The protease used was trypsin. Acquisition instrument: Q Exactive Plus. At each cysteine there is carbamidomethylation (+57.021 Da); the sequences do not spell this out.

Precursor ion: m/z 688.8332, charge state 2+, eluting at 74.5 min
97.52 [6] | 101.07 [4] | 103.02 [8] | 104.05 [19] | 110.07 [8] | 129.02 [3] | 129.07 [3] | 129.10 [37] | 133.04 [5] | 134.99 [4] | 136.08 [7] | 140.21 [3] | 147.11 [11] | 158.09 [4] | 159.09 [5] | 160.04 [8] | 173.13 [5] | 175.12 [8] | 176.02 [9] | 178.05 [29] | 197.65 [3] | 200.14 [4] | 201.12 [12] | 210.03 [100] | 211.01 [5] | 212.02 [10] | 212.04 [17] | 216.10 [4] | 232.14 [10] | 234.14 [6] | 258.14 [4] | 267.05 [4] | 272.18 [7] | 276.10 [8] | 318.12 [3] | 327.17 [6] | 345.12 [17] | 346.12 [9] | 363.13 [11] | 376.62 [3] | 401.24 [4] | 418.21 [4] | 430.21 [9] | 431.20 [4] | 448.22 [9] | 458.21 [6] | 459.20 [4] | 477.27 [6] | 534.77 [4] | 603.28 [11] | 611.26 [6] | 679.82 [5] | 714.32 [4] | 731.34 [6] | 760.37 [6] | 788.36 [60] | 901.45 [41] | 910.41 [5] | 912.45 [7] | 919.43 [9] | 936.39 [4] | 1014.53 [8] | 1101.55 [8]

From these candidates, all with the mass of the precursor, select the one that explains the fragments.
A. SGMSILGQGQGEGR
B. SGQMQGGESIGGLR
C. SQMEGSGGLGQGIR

A fits best.

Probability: 0.99
Peak identities: immonium Q at 101.07; immonium M at 104.05; y1-NH3+ at 158.09; y1+ at 175.12; y2+ at 232.14; b3+ at 276.10; b4-H2O+ at 345.12; b4+ at 363.13; y4+ at 418.21; b5-H2O+ at 458.21; y6+ at 603.28; precursor-H2O++ at 679.82; y7-NH3+ at 714.32; y7+ at 731.34; y8+ at 788.36; y9+ at 901.45; y10+ at 1014.53; y11+ at 1101.55